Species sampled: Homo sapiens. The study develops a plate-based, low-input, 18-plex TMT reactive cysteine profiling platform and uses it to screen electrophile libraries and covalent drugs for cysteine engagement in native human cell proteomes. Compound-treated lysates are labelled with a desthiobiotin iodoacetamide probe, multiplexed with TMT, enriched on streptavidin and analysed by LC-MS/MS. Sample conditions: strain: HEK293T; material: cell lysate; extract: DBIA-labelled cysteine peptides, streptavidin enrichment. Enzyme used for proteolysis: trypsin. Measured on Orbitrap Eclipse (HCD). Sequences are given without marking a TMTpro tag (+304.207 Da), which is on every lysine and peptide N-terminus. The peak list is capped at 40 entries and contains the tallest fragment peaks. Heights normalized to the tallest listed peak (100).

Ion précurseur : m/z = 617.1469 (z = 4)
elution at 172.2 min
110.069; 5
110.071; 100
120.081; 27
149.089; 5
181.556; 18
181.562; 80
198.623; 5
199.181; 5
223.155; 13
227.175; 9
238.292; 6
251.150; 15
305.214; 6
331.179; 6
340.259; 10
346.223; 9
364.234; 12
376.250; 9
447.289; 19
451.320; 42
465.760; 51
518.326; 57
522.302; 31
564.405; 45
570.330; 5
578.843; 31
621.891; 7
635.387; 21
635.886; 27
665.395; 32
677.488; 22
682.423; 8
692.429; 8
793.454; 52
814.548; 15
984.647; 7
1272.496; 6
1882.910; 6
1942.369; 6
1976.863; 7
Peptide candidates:
#1 AAAFQHLLLLVGIHLLK - 99%
Elemental formula: C106[13C]14H199N25[15N]4O25; Theoretical neutral mass: 2464.5543 Da; Backbone bonds with an ion: 14 of 16; Protein: Myb-binding protein 1A (MYBBP1A, Q9BQG0); Protein positions: 592-608; Precursor neutral mass: 2464.558 Da; Order not fixed by the main ion series: L10-V11, G12-I13
Fragment matches: 451.320 [y_1 +K]; 564.405 [y_2 +L]; 677.488 [y_3 +L]; 814.548 [y_4 +H]; 984.647 [y_6 +GI]; 376.250 [b_1 +A]; 447.289 [b_2 +A]; 518.326 [b_3 +A]; 665.395 [b_4 +F]; 793.454 [b_5 +Q]; 465.760 [b_6++ +H]; 522.302 [b_7++ +L]; 578.843 [b_8++ +L]; 635.387 [b_9++ +L]; 570.330 [b_8-NH3++]; 199.181 [internal-LL-CO]; 223.155 [internal-HL-CO]; 227.175 [internal-LL]; 251.150 [internal-HL]; 340.259 [internal-LLL]; 364.234 [internal-HLL]; 110.071 [Imm-H]; 120.081 [Imm-F]; 305.214 [intact tag]; 635.886 [b_9++ isotope]